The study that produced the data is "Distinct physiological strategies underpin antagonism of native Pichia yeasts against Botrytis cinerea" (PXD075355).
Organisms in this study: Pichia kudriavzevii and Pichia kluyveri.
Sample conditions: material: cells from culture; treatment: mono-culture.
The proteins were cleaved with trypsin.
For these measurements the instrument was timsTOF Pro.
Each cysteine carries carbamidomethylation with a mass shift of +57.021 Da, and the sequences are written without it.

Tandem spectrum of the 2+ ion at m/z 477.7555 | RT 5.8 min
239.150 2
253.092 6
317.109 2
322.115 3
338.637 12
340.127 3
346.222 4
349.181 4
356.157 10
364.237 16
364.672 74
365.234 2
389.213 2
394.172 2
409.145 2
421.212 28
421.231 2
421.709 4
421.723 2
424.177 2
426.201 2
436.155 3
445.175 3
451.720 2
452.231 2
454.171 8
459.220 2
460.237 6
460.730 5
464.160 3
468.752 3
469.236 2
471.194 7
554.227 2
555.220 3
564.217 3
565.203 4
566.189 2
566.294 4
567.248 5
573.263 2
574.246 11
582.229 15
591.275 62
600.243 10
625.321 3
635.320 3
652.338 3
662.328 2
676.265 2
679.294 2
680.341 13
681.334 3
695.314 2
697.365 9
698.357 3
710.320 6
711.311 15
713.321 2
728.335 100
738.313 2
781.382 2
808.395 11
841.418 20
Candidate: LLHDSNQK, 99%
Formula: C40H67N13O14; Mass error: +3.6 ppm; Explained intensity: 74%; Backbone bonds with an ion: 6 of 7; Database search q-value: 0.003; Residues the ladder does not order: D4-S5
Annotated peaks:
mz,ion
389.213,y3
591.275,y5
728.335,y6
364.672,y6(2+)
841.418,y7
421.212,y7(2+)
364.237,b3
566.294,b5
680.341,b6
808.395,b7
459.220,y4-NH3
573.263,y5-H2O
574.246,y5-NH3
710.320,y6-H2O
711.311,y6-NH3
356.157,y6-NH3(2+)
346.222,b3-H2O
662.328,b6-H2O
652.338,a6
468.752,precursor-H2O(2+)
469.236,precursor-NH3(2+)
253.092,HD internal
317.109,DSN internal
322.115,HDS-H2O internal
340.127,HDS internal
454.171,HDSN internal